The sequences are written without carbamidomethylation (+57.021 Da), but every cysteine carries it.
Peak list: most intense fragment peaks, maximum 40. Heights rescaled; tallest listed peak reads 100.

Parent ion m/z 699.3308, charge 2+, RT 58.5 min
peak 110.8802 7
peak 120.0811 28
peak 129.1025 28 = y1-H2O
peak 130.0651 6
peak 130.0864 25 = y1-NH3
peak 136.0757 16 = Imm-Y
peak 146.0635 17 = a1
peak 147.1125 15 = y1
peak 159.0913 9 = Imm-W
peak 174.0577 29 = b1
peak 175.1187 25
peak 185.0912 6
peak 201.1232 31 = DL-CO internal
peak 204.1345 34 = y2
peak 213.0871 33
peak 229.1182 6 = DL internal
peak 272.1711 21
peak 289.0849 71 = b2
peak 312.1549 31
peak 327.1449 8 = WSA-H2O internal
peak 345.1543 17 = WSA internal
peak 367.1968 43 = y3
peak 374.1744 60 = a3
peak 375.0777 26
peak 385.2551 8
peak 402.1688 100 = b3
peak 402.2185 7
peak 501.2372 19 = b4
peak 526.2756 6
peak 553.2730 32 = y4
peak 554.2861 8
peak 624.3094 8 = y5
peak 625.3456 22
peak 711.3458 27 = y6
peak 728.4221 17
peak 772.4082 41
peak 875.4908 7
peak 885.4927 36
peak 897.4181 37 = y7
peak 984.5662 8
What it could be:
* [Acetyl]-MDLVWSAWYGK (very high)
Modifications: acetylation on the N-terminus
Explained intensity: 65%
From protein: Ribosomal biogenesis protein LAS1L (LAS1L, Q9Y4W2)
Protein's organism: Homo sapiens
Order not shown by the fragments: none

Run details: The sample comes from Homo sapiens. Fragmentation = HCD.